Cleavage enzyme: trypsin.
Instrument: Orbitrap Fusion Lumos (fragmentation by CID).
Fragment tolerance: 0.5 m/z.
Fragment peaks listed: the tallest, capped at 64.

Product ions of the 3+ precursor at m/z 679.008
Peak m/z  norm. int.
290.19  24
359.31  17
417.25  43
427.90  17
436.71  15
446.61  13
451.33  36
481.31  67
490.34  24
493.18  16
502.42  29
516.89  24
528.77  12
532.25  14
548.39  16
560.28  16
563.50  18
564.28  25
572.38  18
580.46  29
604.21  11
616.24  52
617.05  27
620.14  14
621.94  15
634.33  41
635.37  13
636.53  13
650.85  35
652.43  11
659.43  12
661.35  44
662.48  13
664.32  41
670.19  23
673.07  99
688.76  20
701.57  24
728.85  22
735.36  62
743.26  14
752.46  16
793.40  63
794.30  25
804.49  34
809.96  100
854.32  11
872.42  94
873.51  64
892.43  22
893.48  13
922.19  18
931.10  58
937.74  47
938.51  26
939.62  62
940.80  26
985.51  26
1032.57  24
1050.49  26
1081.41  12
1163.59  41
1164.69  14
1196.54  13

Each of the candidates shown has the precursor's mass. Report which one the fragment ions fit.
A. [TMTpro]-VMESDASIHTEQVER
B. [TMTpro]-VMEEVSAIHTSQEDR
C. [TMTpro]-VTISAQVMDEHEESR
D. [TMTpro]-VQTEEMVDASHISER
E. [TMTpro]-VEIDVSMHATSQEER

B, which is [TMTpro]-VMEEVSAIHTSQEDR.

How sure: firm, 99%
Annotation: 673.07 is precursor-H2O(3+); 872.42 is y7; 793.40 is b4; 735.36 is y6; 931.10 is b14(2+); 664.32 is b3; 634.33 is y5; 1163.59 is b8; 650.85 is b9(2+); 1050.49 is b7; 985.51 is y8; 794.30 is b4 M+1; 701.57 is b10(2+); 1032.57 is b7-H2O; 290.19 is y2; 516.89 is b7-H2O(2+); 892.43 is b5; 572.38 is y10(2+); 493.18 is y8(2+); 436.71 is y7(2+); 621.94 is y11(2+); 1164.69 is b8 M+1; 635.37 is y5 M+1; 893.48 is b5 M+1; 528.77 is y9(2+)